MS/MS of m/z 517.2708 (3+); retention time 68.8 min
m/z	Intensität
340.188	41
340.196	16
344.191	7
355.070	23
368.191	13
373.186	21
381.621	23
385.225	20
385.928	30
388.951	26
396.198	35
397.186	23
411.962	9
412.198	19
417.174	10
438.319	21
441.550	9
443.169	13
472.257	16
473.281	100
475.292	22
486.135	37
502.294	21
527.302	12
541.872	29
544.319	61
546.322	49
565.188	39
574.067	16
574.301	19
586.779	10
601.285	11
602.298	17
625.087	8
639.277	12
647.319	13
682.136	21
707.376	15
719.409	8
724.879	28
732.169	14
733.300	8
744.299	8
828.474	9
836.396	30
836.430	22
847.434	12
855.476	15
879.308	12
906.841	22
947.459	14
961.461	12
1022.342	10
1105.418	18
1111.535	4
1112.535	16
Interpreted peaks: y4 = 473.28, y5 = 544.32, y6 = 707.38, y7 = 836.43, y9 = 1111.54, b3 = 340.19, y3-NH3 = 385.23, y5-NH3 = 527.30, y8-NH3 = 947.46, PVFQ internal = 472.26
Possible identities:
1) LEPVFQEYAALNR, probability 0.99
Mods: none
Elemental formula: C71H108N18O21
Calculated mass: 1548.7936 Da
Error: -2.0 ppm
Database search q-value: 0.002
Protein match: Apolipoprotein A-I (LOC113077258, A0A6P6N8U2)
Measured neutral mass: 1548.791 Da

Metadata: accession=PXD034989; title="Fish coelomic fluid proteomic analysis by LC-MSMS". Digestion of the proteins employed trypsin. For these measurements the instrument was timsTOF Pro.